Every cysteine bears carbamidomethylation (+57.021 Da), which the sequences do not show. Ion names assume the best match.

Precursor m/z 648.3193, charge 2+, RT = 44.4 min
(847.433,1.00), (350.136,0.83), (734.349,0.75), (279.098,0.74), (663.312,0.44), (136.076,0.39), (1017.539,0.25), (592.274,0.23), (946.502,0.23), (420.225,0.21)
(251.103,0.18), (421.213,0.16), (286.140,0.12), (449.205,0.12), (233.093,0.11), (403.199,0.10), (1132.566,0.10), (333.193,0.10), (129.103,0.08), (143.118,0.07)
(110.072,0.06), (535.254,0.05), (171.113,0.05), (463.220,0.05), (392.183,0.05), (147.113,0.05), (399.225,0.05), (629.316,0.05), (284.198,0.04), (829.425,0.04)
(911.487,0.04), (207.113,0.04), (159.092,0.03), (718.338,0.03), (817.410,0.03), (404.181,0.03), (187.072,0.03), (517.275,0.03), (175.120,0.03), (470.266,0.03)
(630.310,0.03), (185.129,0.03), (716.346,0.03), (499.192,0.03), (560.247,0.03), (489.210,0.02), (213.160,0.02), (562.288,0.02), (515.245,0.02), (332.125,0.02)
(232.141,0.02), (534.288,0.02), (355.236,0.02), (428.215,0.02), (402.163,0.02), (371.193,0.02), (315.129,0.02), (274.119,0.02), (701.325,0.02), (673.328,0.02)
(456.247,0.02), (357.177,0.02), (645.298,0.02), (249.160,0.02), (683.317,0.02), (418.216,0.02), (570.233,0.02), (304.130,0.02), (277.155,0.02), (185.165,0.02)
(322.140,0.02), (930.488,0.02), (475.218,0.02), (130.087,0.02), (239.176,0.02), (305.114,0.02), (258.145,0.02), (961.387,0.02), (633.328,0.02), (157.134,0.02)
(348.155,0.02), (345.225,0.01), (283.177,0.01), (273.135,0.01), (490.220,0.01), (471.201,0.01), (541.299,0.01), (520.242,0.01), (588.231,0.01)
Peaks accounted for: 147.113 (y1 +K), 333.193 (y2 +W), 420.225 (y3 +S), 535.254 (y4 +D), 592.274 (y5 +G), 663.312 (y6 +A), 734.349 (y7 +A), 847.433 (y8 +L), 946.502 (y9 +V), 1017.539 (y10 +A), 1132.566 (y11 +D), 279.098 (b2 +YD), 350.136 (b3 +A), 449.205 (b4 +V), 562.288 (b5 +L), 633.328 (b6 +A), 129.103 (y1-H2O), 130.087 (y1-NH3), 403.199 (y3-NH3), 645.298 (y6-H2O), 829.425 (y8-H2O), 332.125 (b3-H2O), 251.103 (a2), 322.140 (a3), 421.213 (a4), 143.118 (internal AV-CO), 157.134 (internal LA-CO), 171.113 (internal AV), 185.129 (internal LA), 185.165 (internal VL-CO), 187.072 (internal DA), 213.160 (internal VL), 274.119 (internal SW), 284.198 (internal AVL), 286.140 (internal DAV), 315.129 (internal AAGD), 355.236 (internal AVLA), 399.225 (internal DAVL), 136.076 (immonium Y), 159.092 (immonium W)
Peptide: YDAVLAAGDSWK [99%]
Modified residues: none
Elemental formula: C59H86N14O19
Precursor mass error: +3.6 ppm
Matched intensity: 84%
Bonds covered: 11 of 11
Source protein: ADP-ribosylhydrolase ARH1 (ADPRH, P54922)
Position in protein: 279-290
Species: Homo sapiens
Neutral mass: 1294.624 Da
Stretches of unproven order: none

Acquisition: Species sampled: Homo sapiens. Precursor fragmentation: HCD.